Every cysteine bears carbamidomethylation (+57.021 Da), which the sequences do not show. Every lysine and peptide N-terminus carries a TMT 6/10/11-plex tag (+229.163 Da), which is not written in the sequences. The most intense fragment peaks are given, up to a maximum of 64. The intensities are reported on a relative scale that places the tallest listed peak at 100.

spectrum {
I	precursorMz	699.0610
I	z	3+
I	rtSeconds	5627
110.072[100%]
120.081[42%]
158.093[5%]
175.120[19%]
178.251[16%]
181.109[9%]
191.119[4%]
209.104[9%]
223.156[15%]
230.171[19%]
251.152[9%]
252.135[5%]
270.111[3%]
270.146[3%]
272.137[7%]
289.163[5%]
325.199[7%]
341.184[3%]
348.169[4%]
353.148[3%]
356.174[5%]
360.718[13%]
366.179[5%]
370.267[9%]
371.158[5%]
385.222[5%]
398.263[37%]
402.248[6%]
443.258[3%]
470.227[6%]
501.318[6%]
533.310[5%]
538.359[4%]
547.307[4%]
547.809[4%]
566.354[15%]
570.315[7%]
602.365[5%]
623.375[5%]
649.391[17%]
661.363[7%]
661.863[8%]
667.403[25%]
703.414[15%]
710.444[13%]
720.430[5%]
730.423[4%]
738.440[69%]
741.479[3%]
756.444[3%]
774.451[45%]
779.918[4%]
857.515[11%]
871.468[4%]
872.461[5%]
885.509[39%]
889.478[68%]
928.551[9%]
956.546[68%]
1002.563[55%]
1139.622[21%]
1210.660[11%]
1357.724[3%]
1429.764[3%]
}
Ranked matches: {"PAPATAFAHLDATTVLNR": "99%"}
Elemental formula: C91[13C]4H152N25[15N]O27 | Monoisotopic mass: 2094.1425 Da | Error: +8.9 ppm | Matched intensity: 90% | Bond coverage: 15 of 17 | Protein's organism: Desulfitobacterium hafniense | Order not fixed by the main ion series: P1-A2, P3-A4
Annotation:
175.120: y1
289.163: y2
402.248: y3
501.318: y4
602.365: y5
703.414: y6
774.451: y7
889.478: y8
1002.563: y9
1139.622: y10
570.315: y10++
1210.660: y11
1357.724: y12
398.263: b2
566.354: b4
667.403: b5
738.440: b6
885.509: b7
956.546: b8
547.307: b9++
661.363: b11++
158.093: y1-NH3
272.137: y2-NH3
385.222: y3-NH3
756.444: y7-H2O
871.468: y8-H2O
649.391: b5-H2O
720.430: b6-H2O
370.267: a2
538.359: a4
710.444: a6
857.515: a7
928.551: a8
181.109: int. AH-CO
209.104: int. AH
223.156: int. HL-CO
251.152: int. HL
252.135: int. PAT-H2O
270.146: int. PAT
341.184: int. APAT
356.174: int. FAH
366.179: int. HLD
110.072: imm H
120.081: imm F
230.171: cleaved tag
547.809: b9++ M+1
661.863: b11++ M+1

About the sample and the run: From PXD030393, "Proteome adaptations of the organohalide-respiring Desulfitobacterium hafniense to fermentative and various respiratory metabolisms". The biological source of the sample is Desulfitobacterium hafniense DCB-2. Sample conditions: strain: DCB-2; material: cells; extract: OFF-Gel peptide fraction; fraction: 09. Proteins were digested with trypsin. Measured on Orbitrap Fusion Lumos (HCD).